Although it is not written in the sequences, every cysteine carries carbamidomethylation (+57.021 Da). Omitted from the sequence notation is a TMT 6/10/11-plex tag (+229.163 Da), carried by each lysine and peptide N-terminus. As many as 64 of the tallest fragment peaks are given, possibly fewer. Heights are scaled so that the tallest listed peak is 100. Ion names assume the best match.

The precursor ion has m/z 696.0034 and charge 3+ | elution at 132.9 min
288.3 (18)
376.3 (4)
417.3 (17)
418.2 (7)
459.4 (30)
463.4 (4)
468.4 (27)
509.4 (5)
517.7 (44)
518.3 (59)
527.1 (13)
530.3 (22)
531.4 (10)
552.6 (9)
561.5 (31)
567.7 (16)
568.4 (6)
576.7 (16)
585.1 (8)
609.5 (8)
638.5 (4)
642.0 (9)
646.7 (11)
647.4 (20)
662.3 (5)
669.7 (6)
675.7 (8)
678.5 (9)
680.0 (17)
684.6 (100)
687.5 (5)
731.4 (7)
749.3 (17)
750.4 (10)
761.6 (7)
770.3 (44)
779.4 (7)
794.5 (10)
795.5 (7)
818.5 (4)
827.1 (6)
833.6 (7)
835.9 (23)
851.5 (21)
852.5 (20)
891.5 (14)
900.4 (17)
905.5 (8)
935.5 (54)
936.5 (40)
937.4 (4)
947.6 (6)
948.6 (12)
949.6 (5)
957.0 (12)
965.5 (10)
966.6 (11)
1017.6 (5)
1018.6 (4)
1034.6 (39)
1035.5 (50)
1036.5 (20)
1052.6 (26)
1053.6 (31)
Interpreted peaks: 288.3 is y2, 417.3 is y3, 530.3 is y4, 794.5 is y6, 851.5 is y7, 965.5 is y8, 1052.6 is y9, 527.1 is y9^2+, 576.7 is y10^2+, 669.7 is y11^2+, 662.3 is b4, 749.3 is b5, 935.5 is b6, 468.4 is b6^2+, 1034.6 is b7, 561.5 is b8^2+, 646.7 is b10^2+, 833.6 is y7-H2O, 948.6 is y8-NH3, 761.6 is y13-H2O^2+, 731.4 is b5-H2O, 609.5 is b9-H2O^2+, 770.3 is y13^2+ or b12-H2O^2+, 531.4 is y4 13C, 750.4 is b5 13C, 936.5 is b6 13C, 949.6 is y8-NH3 13C
First choice: SDDDSWVSNGTYLELR (confidence 99%)
Modifications: only the fixed ones; Theoretical neutral mass: 2084.9854 Da; Cleavages seen: 10 of 15; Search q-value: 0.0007; From protein: Oxysterol-binding protein-related protein 3 (OSBPL3, Q9H4L5); Position in protein: 858-873; Species: Homo sapiens; Precursor neutral mass: 2084.988 Da

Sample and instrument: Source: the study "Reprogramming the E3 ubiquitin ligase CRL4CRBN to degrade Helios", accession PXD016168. The origin of the sample is Homo sapiens. Experimental condition: run type: fraction series; strain: Jurkat; material: cells; health: T-cell acute lymphoblastic leukemia cell line; time: 4 hours; tmt channels: vehicle (DMSO) x3, ALV1 1 µM, ALV2 1 µM; fraction: 24. Proteins were subjected to digestion with trypsin. Acquisition: CID on Orbitrap Fusion Lumos. Fragment tolerance: 0.5 m/z.